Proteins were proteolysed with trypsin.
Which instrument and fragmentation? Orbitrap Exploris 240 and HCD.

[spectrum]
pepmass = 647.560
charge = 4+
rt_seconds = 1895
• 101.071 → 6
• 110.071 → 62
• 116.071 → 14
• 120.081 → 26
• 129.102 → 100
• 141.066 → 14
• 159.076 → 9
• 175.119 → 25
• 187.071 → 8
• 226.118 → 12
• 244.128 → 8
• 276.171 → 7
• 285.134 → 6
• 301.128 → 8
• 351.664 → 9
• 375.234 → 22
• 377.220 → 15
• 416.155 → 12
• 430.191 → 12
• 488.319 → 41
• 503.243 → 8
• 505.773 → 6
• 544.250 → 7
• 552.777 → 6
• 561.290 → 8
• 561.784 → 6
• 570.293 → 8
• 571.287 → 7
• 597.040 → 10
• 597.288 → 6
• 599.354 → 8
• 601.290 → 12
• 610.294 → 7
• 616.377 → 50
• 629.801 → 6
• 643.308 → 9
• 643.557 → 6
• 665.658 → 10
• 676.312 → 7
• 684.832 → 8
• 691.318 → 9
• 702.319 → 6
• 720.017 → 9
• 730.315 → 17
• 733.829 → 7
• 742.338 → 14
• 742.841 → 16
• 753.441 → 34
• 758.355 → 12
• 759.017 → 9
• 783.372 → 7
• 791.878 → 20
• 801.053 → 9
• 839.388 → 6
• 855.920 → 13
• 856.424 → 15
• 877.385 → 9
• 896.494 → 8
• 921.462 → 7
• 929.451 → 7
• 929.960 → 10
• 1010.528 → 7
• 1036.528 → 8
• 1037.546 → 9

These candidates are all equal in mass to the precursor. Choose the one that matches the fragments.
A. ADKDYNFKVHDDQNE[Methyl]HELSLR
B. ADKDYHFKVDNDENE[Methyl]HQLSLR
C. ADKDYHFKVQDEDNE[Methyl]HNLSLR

Best fit: B

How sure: 90%
Interpreted peaks:
101.071,imm. Q
110.071,imm. H
120.081,imm. F
159.076,a(2)+
175.119,y(1)+
187.071,b(2)+
244.128,int DK
276.171,int FK
285.134,int HF
301.128,int YH
375.234,y(3)+
377.220,y(6)++
416.155,int DYH
430.191,b(4)+
488.319,y(4)+
503.243,b(8)++
505.773,y(8)++
544.250,int KDYH
552.777,b(9)++
561.290,y(9)-H2O++
561.784,y(9)-NH3++
570.293,y(9)++
599.354,y(5)-NH3+
601.290,b(10)-H2O++
610.294,b(10)++
616.377,y(5)+
629.801,y(20)++++
643.308,prec-NH3++++
643.557,prec-NH3++++ isotope
665.658,y(16)+++
676.312,y(11)-NH3++
684.832,y(11)++
702.319,a(6)+
720.017,y(17)+++
730.315,b(6)+
733.829,y(12)-NH3++
742.338,y(12)++
742.841,y(12)++ isotope
753.441,y(6)+
758.355,y(18)+++
783.372,y(13)-NH3++
791.878,y(13)++
801.053,y(19)+++
839.388,y(20)+++
855.920,y(14)++
856.424,y(14)++ isotope
877.385,b(7)+
896.494,y(7)+
929.451,y(15)++
929.960,y(15)++ isotope
1010.528,y(8)+